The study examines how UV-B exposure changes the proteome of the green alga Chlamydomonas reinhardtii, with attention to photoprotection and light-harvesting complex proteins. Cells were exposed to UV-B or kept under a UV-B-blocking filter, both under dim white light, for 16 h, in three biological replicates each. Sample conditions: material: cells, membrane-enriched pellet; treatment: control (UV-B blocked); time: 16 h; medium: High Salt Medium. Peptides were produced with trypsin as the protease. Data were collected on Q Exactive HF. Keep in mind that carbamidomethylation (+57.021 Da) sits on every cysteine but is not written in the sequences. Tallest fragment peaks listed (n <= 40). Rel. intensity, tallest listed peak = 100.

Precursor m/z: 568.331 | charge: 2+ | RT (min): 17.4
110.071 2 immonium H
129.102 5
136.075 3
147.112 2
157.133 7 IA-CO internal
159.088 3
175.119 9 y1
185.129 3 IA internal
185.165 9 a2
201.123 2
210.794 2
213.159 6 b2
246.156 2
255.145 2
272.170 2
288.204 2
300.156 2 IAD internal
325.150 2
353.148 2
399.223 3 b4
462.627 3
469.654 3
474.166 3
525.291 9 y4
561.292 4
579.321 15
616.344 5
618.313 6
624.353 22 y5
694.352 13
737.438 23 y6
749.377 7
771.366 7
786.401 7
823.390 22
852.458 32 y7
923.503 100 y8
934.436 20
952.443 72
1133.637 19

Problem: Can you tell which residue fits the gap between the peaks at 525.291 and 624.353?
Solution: Measured gap 99.062 versus residue mass 99.068: a match to valine (V).

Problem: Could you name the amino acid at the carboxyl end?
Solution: That is arginine (R).

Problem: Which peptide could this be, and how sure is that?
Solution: VIADIVVNHR (near certain)

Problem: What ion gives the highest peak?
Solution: The signal at m/z 923.503 corresponds to y8, namely the last 8 residues (ADIVVNHR), charge 1+.

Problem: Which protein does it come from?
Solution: Alpha-amylase (CHLRE_08g362450v5, A0A2K3DGK5), residues 387 to 396.